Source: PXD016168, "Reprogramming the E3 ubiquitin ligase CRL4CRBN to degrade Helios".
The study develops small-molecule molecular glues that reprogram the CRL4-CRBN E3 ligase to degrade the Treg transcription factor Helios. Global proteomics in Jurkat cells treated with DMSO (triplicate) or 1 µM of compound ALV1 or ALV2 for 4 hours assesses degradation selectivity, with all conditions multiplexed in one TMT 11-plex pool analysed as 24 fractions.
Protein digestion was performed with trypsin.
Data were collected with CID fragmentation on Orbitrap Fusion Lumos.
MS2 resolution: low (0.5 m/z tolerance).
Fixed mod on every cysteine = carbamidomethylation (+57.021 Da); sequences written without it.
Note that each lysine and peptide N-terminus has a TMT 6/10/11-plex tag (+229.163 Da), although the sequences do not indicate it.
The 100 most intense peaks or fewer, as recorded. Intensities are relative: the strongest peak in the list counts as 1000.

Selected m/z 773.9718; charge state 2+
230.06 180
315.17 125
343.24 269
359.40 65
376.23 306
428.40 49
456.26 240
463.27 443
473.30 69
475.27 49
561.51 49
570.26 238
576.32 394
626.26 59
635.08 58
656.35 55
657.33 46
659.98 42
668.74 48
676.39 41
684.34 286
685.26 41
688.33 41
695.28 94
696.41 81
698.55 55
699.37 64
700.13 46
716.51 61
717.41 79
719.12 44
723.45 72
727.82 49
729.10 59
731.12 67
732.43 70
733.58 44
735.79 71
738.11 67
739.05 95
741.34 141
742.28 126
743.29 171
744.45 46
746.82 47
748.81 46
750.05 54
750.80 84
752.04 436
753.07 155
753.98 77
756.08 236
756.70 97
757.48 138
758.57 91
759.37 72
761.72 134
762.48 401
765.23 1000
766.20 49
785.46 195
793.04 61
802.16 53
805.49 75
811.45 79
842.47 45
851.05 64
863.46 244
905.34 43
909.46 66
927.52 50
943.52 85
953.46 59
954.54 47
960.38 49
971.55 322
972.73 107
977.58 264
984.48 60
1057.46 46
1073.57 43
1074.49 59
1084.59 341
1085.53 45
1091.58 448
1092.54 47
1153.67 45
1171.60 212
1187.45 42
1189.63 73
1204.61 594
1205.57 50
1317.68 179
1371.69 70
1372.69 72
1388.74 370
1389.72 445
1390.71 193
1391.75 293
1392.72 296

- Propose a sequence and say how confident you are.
  - LLNNTWLSK (99%)

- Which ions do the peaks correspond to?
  {"315.17": "a1", "343.24": "b1", "376.23": "y1", "428.40": "a2", "456.26": "b2", "463.27": "y2", "570.26": "b3", "576.32": "y3", "656.35": "a4", "684.34": "b4", "685.26": "b4 iso1", "757.48": "a5", "762.48": "y4", "765.23": "precursor-18^2", "785.46": "b5", "863.46": "y5", "943.52": "a6", "953.46": "b6-18", "971.55": "b6", "972.73": "b6 iso1", "977.58": "y6", "1073.57": "y7-18", "1074.49": "y7-17", "1084.59": "b7", "1085.53": "b7 iso1", "1091.58": "y7", "1092.54": "y7 iso1", "1153.67": "b8-18", "1171.60": "b8", "1204.61": "y8", "1205.57": "y8 iso1"}

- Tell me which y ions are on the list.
  y1, y2, y3, y4, y5, y6, y7 and y8.

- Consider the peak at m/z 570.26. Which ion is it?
  m/z 570.26 is labelled b3, which refers to the first 3 residues (LLN), charge 1+.

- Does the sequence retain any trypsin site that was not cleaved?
  It has none.